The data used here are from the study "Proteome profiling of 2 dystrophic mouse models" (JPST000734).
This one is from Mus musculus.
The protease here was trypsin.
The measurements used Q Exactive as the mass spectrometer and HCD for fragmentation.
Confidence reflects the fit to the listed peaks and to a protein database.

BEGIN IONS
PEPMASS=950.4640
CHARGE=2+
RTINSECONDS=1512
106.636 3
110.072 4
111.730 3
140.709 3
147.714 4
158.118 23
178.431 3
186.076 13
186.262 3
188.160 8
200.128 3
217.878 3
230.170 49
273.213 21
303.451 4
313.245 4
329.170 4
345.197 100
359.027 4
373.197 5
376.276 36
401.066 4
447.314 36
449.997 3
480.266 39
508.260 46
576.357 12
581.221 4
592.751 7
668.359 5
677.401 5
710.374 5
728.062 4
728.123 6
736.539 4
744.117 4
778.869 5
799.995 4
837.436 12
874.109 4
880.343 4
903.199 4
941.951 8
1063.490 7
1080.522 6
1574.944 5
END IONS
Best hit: [TMT6plex]-DYPSQENC[Carbamidomethyl]TEAK[TMT6plex]
Reliability: near certain
Mods: a TMT 6/10/11-plex tag on the N-terminus, carbamidomethylation on C8 and a TMT 6/10/11-plex tag on K12
Formula: C74[13C]8H128N18[15N]2O29S
Precursor mass error: +2.6 ppm
Bond coverage: 8 of 11
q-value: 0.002
Species: Mus musculus
Neutral mass: 1898.913 Da
Explained peaks:
  376.276 y(1)
  447.314 y(2)
  576.357 y(3)
  677.401 y(4)
  837.436 y(5)
  1080.522 y(7)
  345.197 b(1)
  508.260 b(2)
  1063.490 b(7)
  480.266 a(2)
  941.951 precursor-NH3(2+)
  230.170 tag ion